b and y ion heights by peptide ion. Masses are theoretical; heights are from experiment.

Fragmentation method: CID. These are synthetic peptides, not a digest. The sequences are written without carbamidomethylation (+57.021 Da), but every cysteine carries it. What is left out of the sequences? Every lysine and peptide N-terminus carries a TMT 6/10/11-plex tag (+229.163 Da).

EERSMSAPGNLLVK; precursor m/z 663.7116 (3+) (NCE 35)
(322.682,5) b3²⁺
(359.213,7) b1
(366.198,3) b4²⁺
(376.276,48) y1
(431.718,3) b5²⁺
(475.344,85) y2
(485.318,7) y7²⁺
(488.255,7) b2
(510.753,11) b7²⁺
(520.837,3) y8²⁺
(559.279,6) b8²⁺
(587.790,10) b9²⁺
(588.428,63) y3
(629.873,5) y10²⁺
(644.357,58) b3
(701.512,100) y4
(731.389,1) b4
(751.440,6) y12²⁺
(757.895,76) b12²⁺
(807.430,23) b13²⁺
(815.555,19) y5
(862.429,2) b5
(872.577,10) y6
(949.461,4) b6
(969.629,14) y7
(1020.498,18) b7
(1040.667,3) y8
(1127.699,1) y9
(1174.572,2) b9
(1258.739,1) y10
(1288.615,4) b10
(1345.771,1) y11
(1401.699,2) b11
(1514.783,1) b12

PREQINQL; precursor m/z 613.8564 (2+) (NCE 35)
(260.160,1) y2
(370.716,4) b4²⁺
(374.203,2) y3
(427.258,3) b5²⁺
(483.324,7) b2
(484.280,30) b6²⁺
(548.309,100) b7²⁺
(740.425,5) b4
(853.509,10) b5
(967.552,14) b6
(1095.611,1) b7

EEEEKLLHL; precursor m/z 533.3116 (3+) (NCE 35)
(269.161,9) y2
(382.245,1) y3
(488.255,1) b2
(491.318,1) y6²⁺
(495.329,15) y4
(552.303,11) b5²⁺
(608.845,20) b6²⁺
(617.298,2) b3
(665.387,100) b7²⁺
(733.916,3) b8²⁺
(746.341,1) b4

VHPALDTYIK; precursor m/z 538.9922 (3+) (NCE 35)
(329.239,5) b1
(376.276,16) y1
(377.239,47) y4²⁺
(643.869,5) y9²⁺
(652.423,26) y3
(747.471,26) b5
(753.471,100) y4
(862.498,21) b6
(868.498,68) y5
(963.546,21) b7
(981.582,37) y6
(1126.609,5) b8

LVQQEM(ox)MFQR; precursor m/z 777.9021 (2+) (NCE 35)
(303.178,12) y2
(343.254,100) b1
(442.323,79) b2
(450.246,8) y3
(557.244,12) y8²⁺
(570.381,50) b3
(581.286,25) y4
(698.440,42) b4
(728.322,58) y5
(827.482,88) b5
(857.364,29) y6
(974.518,38) b6
(985.423,29) y7
(1105.558,25) b7
(1113.482,67) y8
(1212.550,71) y9
(1252.627,33) b8
(1380.685,42) b9

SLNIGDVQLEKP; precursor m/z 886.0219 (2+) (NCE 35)
(317.202,2) b1
(430.286,3) b2
(473.328,10) y2
(544.329,10) b3
(602.371,4) y3
(657.413,7) b4
(714.435,3) b5
(715.455,3) y4
(828.490,100) b11²⁺
(829.462,30) b6
(843.514,5) y5
(928.530,5) b7
(942.582,18) y6
(1056.589,6) b8
(1057.609,4) y7
(1114.631,10) y8
(1169.673,4) b9
(1227.715,2) y9
(1298.715,11) b10
(1341.758,3) y10
(1454.842,2) y11

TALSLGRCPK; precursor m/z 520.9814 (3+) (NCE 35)
(188.642,4) y1²⁺
(237.168,7) y2²⁺
(317.183,7) y3²⁺
(331.218,15) b1
(376.276,44) y1
(402.255,15) b2
(464.793,67) b7²⁺
(473.328,100) y2
(480.287,19) y6²⁺
(544.808,19) b8²⁺
(580.345,15) y8²⁺
(593.334,15) b9²⁺
(602.371,67) b4
(615.863,48) y9²⁺
(633.359,33) y3
(715.455,19) b5
(772.477,15) b6
(789.460,7) y4

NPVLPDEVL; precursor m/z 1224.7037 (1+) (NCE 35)
(344.213,4) b1
(441.266,12) b2
(540.334,37) b3
(572.293,8) y5
(653.418,100) b4
(685.377,4) y6
(750.471,8) b5
(865.498,42) b6
(881.498,28) y8
(994.541,45) b7
(1093.609,72) b8

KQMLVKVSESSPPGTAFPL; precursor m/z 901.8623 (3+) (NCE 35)
(376.223,5) y3
(702.382,2) y7
(708.472,1) b6²⁺
(715.487,2) b2
(758.007,5) b7²⁺
(799.435,13) y8
(801.523,5) b8²⁺
(866.044,7) b9²⁺
(909.560,6) b10²⁺
(953.076,38) b11²⁺
(1001.602,2) b12²⁺
(1058.680,1) b5
(1078.639,4) b14²⁺
(1129.163,6) b15²⁺
(1164.682,33) b16²⁺
(1238.216,100) b17²⁺

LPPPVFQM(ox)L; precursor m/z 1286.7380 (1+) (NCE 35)
(554.264,1) y4
(733.481,2) b5
(750.385,4) y6
(847.438,6) y7
(880.549,85) b6
(944.491,100) y8
(1008.608,4) b7
(1155.643,7) b8

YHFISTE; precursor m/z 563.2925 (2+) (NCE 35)
(249.108,12) y2
(336.140,14) y3
(393.234,3) b1
(395.726,58) b4²⁺
(439.242,41) b5²⁺
(449.224,32) y4
(489.766,17) b6²⁺
(530.292,68) b2
(596.293,5) y5
(677.361,34) b3
(733.352,3) y6
(790.445,100) b4
(877.477,22) b5
(978.525,2) b6

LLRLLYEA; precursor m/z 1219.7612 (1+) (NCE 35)
(343.254,2) b1
(456.338,6) b2
(612.439,10) b3
(725.523,3) b4
(764.430,3) y6
(838.608,5) b5
(877.514,4) y7
(1001.671,15) b6
(1130.714,100) b7